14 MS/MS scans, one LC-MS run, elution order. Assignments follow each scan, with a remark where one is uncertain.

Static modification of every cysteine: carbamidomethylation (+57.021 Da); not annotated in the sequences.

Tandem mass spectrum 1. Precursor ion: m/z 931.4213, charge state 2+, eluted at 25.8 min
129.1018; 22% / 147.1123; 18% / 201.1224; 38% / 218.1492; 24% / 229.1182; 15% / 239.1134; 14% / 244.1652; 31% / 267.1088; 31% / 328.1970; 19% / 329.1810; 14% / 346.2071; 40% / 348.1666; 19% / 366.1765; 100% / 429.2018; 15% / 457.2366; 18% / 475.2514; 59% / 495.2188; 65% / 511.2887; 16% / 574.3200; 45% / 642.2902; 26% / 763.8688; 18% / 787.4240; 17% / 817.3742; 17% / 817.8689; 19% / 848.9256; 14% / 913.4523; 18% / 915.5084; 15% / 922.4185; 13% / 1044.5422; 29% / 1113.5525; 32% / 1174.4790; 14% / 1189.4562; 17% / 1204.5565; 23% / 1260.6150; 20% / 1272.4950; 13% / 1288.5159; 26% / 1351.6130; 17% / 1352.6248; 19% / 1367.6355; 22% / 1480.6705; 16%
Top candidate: no confident match

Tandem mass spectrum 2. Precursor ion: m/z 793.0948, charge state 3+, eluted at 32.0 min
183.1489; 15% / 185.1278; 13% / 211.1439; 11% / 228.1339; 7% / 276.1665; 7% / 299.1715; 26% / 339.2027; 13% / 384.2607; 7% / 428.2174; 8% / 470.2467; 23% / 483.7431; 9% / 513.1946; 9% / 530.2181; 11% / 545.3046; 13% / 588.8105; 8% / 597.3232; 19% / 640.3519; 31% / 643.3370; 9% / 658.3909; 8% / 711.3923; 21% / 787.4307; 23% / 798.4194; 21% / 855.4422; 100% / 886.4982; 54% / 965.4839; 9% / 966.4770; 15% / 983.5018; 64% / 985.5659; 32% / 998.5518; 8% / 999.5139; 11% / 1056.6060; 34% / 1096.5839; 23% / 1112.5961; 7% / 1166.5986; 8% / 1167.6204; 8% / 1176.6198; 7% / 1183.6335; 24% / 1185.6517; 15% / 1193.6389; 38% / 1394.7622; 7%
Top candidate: LANLQ[Deamidated]GILDETPLTGTVGIGHTR
Conf.: 65%
Not ruled out: something unlisted - 35%
Ions assigned: [(276.1665, "y2"), (470.2467, "y4"), (640.3519, "y6"), (185.1278, "b2"), (299.1715, "b3"), (228.1339, "internal GIG")]

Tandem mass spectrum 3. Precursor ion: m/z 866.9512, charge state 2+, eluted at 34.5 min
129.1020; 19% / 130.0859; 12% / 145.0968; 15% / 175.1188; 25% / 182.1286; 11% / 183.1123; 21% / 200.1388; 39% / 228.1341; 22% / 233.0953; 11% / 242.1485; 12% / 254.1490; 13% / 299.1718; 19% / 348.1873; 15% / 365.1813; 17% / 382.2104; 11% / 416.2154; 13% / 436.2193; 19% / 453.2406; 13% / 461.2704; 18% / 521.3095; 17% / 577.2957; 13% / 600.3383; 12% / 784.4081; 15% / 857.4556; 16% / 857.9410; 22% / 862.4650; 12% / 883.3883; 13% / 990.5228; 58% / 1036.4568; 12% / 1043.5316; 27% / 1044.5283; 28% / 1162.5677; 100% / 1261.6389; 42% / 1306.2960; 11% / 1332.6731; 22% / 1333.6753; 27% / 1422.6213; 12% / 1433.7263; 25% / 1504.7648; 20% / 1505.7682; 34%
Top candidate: QVATAVGDGASVVSSIDR picked at isotope +1
Conf.: 98%
Chemical formula: C71H122N22O28
Ions assigned: [(175.1188, "y1"), (577.2957, "y5"), (862.4650, "y8"), (990.5228, "y10"), (1162.5677, "y12"), (1261.6389, "y13"), (1332.6731, "y14"), (1433.7263, "y15"), (1504.7648, "y16"), (228.1341, "b2"), (299.1718, "b3"), (382.2104, "b4-H2O"), (200.1388, "a2"), (857.9410, "parent-NH3 2+"), (1333.6753, "y14 isotope"), (1505.7682, "y16 isotope")]

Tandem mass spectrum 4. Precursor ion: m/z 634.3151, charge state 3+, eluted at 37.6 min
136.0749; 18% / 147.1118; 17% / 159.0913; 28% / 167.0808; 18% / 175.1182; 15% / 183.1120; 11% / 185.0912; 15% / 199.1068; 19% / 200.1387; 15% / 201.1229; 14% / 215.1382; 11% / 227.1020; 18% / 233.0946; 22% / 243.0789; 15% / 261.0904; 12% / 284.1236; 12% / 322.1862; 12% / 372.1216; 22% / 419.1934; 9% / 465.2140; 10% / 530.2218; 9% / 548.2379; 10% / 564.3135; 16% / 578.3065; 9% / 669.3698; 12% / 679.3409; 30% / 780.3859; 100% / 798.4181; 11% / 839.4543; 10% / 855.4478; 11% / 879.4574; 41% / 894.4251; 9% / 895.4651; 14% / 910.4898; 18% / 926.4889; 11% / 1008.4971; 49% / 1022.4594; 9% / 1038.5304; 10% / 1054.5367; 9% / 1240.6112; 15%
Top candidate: IPEGYTWQAGQHALW[Oxidation]K
Conf.: 25%
Not ruled out: IPEGYTWQAGQH[Oxidation]ALWK - 15%; something unlisted - 60%
These differ only in where the modification sits.
Ions assigned under the best match: [(147.1118, "y1"), (798.4181, "y6"), (855.4478, "y7"), (926.4889, "y8"), (1054.5367, "y9"), (1240.6112, "y10"), (894.4251, "y15 2+"), (136.0749, "Y immonium"), (159.0913, "W immonium")]

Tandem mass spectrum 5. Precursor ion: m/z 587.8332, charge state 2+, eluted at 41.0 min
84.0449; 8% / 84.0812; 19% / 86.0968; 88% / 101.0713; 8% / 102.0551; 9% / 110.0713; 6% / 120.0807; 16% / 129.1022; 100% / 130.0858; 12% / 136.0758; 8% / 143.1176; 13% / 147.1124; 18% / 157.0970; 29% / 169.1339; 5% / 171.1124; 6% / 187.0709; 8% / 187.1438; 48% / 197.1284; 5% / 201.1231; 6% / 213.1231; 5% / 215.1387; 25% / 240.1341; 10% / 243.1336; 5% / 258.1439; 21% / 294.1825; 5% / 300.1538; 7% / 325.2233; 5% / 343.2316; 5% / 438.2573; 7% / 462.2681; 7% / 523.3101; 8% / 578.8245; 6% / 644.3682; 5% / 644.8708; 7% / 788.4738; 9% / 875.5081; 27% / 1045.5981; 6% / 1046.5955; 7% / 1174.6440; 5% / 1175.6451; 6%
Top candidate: EGISGLRPAFK
Conf.: 99%
Chemical formula: C53H87N15O15
Ions assigned: [(147.1124, "y1"), (294.1825, "y2"), (462.2681, "y4"), (788.4738, "y7"), (875.5081, "y8"), (438.2573, "y8 2+"), (523.3101, "y10 2+"), (187.0709, "b2"), (300.1538, "b3"), (129.1022, "y1-H2O"), (130.0858, "y1-NH3"), (102.0551, "a1"), (578.8245, "parent-H2O 2+"), (240.1341, "internal GIS-H2O"), (258.1439, "internal GIS"), (84.0449, "E-H2O immonium"), (84.0812, "K-NH3 immonium"), (86.0968, "L/I immonium"), (120.0807, "F immonium")]

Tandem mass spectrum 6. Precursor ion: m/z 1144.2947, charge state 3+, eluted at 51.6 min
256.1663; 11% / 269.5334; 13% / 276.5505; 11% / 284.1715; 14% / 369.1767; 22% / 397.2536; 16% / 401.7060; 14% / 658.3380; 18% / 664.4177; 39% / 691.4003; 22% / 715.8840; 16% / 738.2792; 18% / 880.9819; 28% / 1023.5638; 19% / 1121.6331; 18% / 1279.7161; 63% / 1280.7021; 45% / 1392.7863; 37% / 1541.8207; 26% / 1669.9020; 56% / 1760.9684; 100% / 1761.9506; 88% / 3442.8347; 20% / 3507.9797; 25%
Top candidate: KWTFKPAANVGDILQPGDVIGTVQETPAVLHK picked at isotope +1
Conf.: 90%
Chemical formula: C157H249N41O45
Ions assigned: [(284.1715, "y2"), (397.2536, "y3"), (664.4177, "y6"), (1121.6331, "y10"), (1279.7161, "y12"), (1392.7863, "y13"), (1760.9684, "y17"), (880.9819, "y17 2+"), (691.4003, "b5"), (658.3380, "b12 2+"), (1541.8207, "b14"), (1669.9020, "b15"), (369.1767, "internal PGDV")]

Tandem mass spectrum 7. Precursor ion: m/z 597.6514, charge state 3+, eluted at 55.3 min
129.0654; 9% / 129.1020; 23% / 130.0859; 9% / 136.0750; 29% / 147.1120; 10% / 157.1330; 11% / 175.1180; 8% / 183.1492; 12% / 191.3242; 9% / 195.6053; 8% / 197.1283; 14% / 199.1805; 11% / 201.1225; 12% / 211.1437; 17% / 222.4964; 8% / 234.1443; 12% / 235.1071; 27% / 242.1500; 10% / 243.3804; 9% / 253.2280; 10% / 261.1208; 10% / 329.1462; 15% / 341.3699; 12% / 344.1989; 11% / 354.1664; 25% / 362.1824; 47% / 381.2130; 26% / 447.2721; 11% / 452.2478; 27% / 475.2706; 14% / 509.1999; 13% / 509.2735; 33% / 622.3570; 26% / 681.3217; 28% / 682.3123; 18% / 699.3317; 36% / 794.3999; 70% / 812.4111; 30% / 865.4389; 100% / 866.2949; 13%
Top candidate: QIEVDNLIAGDIGAFSK picked at isotope +1
Conf.: 99%
Chemical formula: C79H128N20O27
Ions assigned: [(147.1120, "y1"), (234.1443, "y2"), (381.2130, "y3"), (452.2478, "y4"), (509.2735, "y5"), (622.3570, "y6"), (794.3999, "y8"), (865.4389, "y9"), (242.1500, "b2"), (699.3317, "b6"), (812.4111, "b7"), (129.1020, "y1-H2O"), (130.0859, "y1-NH3"), (354.1664, "b3-NH3"), (681.3217, "b6-H2O"), (682.3123, "b6-NH3"), (129.0654, "internal AG"), (235.1071, "internal FS"), (329.1462, "internal VDN")]

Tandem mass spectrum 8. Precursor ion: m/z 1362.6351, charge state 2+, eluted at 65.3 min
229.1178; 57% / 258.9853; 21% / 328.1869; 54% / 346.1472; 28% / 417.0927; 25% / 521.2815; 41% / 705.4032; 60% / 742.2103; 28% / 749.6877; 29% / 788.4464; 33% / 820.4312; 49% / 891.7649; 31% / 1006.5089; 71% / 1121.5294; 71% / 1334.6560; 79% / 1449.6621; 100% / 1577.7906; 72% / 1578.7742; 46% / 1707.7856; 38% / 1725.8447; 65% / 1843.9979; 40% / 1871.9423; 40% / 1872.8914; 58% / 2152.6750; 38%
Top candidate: VEVMDYDFFKDNVDWDAIQAFR picked at isotope +1
Conf.: 99%
Chemical formula: C125H175N29O38S
Ions assigned: [(521.2815, "y4"), (705.4032, "y6"), (820.4312, "y7"), (1006.5089, "y8"), (1121.5294, "y9"), (1334.6560, "y11"), (1449.6621, "y12"), (229.1178, "b2"), (328.1869, "b3")]

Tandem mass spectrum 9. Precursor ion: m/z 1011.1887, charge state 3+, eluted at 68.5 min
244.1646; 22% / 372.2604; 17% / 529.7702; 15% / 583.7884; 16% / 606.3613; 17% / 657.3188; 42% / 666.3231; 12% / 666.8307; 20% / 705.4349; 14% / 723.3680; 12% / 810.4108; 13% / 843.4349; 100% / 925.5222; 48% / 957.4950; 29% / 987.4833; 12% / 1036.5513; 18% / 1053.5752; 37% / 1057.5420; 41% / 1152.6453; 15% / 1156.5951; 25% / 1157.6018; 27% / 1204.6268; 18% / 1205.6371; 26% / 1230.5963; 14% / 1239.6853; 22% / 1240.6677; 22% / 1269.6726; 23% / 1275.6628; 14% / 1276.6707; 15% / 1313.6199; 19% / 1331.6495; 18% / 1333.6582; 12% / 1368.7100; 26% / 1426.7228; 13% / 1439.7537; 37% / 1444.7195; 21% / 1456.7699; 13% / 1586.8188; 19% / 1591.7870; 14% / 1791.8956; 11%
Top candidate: RGVTTAEEAAAVIGEGLQ[Deamidated]AFTIPGSVAEQR picked at isotope +2
Conf.: 35%
Not ruled out: RGVTTAEEAAAVIGEGLQAFTIPGSVAEQR picked at isotope +3 - 25%; something unlisted - 40%
Deamidation and a 13C precursor both add about 1 Da.
Ions assigned under the best match: [(843.4349, "y8"), (1204.6268, "y11"), (1275.6628, "y12"), (1057.5420, "b11"), (1156.5951, "b12"), (1269.6726, "b13"), (1157.6018, "b12 isotope"), (1205.6371, "y11 isotope"), (1276.6707, "y12 isotope")]

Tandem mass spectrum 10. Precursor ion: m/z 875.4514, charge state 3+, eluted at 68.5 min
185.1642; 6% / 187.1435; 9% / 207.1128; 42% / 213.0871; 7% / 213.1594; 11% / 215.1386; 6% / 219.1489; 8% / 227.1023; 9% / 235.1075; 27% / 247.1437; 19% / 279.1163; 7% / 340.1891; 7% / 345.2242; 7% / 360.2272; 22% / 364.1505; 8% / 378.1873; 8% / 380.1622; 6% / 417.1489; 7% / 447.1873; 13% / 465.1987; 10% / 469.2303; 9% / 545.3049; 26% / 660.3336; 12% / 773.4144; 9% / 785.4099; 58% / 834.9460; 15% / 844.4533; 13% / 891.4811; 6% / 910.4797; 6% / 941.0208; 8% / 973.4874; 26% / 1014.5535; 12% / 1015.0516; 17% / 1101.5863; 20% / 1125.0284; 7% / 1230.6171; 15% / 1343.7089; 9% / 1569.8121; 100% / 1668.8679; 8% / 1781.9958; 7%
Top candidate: AYETMFVLVPELEKEAIDAEVAR picked at isotope +1
Conf.: 99%
Chemical formula: C118H187N27O38S
Ions assigned: [(345.2242, "y3"), (545.3049, "y5"), (660.3336, "y6"), (773.4144, "y7"), (844.4533, "y8"), (973.4874, "y9"), (1101.5863, "y10"), (1343.7089, "y12"), (1569.8121, "y14"), (785.4099, "y14 2+"), (1668.8679, "y15"), (834.9460, "y15 2+"), (891.4811, "y16 2+"), (941.0208, "y17 2+"), (1014.5535, "y18 2+"), (235.1075, "b2"), (364.1505, "b3"), (465.1987, "b4"), (447.1873, "b4-H2O"), (207.1128, "a2"), (185.1642, "internal VL-CO"), (213.1594, "internal VL"), (219.1489, "internal FV-CO"), (227.1023, "internal PE"), (247.1437, "internal FV"), (279.1163, "internal MF"), (340.1891, "internal PEL"), (360.2272, "internal FVL"), (378.1873, "internal MFV"), (380.1622, "internal TMF"), (469.2303, "internal PELE"), (1015.0516, "y18 2+ isotope")]

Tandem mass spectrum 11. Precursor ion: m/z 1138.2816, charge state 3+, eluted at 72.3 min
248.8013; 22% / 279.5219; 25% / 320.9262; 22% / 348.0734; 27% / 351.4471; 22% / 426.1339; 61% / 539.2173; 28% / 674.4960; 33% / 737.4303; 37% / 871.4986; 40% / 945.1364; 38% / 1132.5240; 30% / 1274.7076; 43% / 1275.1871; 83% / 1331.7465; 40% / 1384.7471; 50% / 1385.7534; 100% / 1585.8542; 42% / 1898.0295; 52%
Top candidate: M[Oxidation]YDIIVIGGGPAGLAAAVEAQKEGVDN[Deamidated]ILILER
Conf.: 40%
Not ruled out: M[Oxidation]YDIIVIGGGPAGLAAAVEAQKEGVDNILILER picked at isotope +1 - 10%; M[Oxidation]YDIIVIGGGPAGLAAAVEAQ[Deamidated]KEGVDNILILER - 10%; something unlisted - 40%
Ions assigned under the best match: [(1898.0295, "y17"), (1275.1871, "y26 2+"), (426.1339, "b3"), (539.2173, "b4")]

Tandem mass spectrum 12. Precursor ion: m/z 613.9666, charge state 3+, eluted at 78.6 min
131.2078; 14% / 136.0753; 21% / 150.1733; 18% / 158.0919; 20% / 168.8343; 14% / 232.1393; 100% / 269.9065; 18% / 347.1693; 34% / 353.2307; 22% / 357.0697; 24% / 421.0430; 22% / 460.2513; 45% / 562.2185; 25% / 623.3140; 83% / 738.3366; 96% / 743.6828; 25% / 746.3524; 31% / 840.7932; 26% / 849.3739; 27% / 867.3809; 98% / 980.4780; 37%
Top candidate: MSEDVIALIEDYLDGR picked at isotope +1
Conf.: 99%
Chemical formula: C79H127N19O29S
Ions assigned: [(232.1393, "y2"), (347.1693, "y3"), (460.2513, "y4"), (623.3140, "y5"), (738.3366, "y6"), (867.3809, "y7"), (980.4780, "y8"), (562.2185, "b5"), (746.3524, "b7"), (158.0919, "y1-NH3"), (849.3739, "y7-H2O"), (136.0753, "Y immonium")]

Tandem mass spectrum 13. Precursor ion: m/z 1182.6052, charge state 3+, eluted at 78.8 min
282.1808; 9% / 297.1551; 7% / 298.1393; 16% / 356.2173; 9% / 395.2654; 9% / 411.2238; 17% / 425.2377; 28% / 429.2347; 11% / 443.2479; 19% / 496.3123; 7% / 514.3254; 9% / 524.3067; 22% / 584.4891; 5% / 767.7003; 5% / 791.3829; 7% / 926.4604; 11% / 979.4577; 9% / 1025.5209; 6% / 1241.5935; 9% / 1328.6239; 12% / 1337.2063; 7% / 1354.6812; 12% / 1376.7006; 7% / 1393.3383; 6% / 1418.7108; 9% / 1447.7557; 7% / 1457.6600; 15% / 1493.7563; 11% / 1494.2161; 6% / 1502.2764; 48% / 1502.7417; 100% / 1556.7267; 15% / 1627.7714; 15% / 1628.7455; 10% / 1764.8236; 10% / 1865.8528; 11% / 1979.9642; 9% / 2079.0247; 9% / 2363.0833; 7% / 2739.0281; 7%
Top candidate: LIESVPAGATAATGLDVLTHAVESYVSTGNNPFSR picked at isotope +1
Conf.: 90%
Chemical formula: C155H246N42O53
Ions assigned: [(791.3829, "y7"), (979.4577, "y9"), (1241.5935, "y11"), (1328.6239, "y12"), (1457.6600, "y13"), (1556.7267, "y14"), (1627.7714, "y15"), (1764.8236, "y16"), (1865.8528, "y17"), (356.2173, "b3"), (443.2479, "b4"), (425.2377, "b4-H2O"), (524.3067, "b5-H2O"), (297.1551, "internal PAGA"), (429.2347, "internal IESV")]

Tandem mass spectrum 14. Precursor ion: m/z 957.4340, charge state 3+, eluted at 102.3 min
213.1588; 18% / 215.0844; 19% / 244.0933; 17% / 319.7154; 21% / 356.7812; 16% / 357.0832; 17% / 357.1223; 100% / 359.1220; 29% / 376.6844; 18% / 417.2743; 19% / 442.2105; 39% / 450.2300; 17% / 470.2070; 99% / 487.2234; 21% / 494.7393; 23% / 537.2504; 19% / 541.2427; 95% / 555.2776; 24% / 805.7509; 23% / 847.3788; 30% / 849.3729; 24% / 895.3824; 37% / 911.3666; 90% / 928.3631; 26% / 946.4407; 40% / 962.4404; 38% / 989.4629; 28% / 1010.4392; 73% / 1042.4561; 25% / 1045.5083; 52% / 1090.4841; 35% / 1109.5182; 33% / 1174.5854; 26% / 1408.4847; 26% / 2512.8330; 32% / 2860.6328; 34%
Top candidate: CVN[Deamidated]LAADMIMAGDADVLVVGGMENM[Oxidation]TR
Conf.: 40%
Not ruled out: CVNLAADMIMAGDADVLVVGGMENM[Oxidation]TR picked at isotope +1 - 20%; something unlisted - 40%
Deamidation and a 13C precursor both add about 1 Da.
Ions assigned under the best match: [(537.2504, "y4"), (911.3666, "y8"), (1010.4392, "y9"), (1109.5182, "y10"), (946.4407, "y9-CH4SO"), (1045.5083, "y10-CH4SO"), (989.4629, "y19-NH3 2+"), (357.1223, "b3-H2O"), (470.2070, "b4-H2O"), (541.2427, "b5-H2O"), (213.1588, "internal VL"), (244.0933, "internal EN"), (359.1220, "internal GDAD")]

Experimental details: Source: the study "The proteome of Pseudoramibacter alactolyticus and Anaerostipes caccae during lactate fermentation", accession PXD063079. The study's record names Anaerostipes caccae and Pseudoramibacter alactolyticus. Sample details: material: cells; time: mid-exponential phase. Proteolytic enzyme: trypsin. Acquisition details: instrument Q Exactive, fragmentation HCD.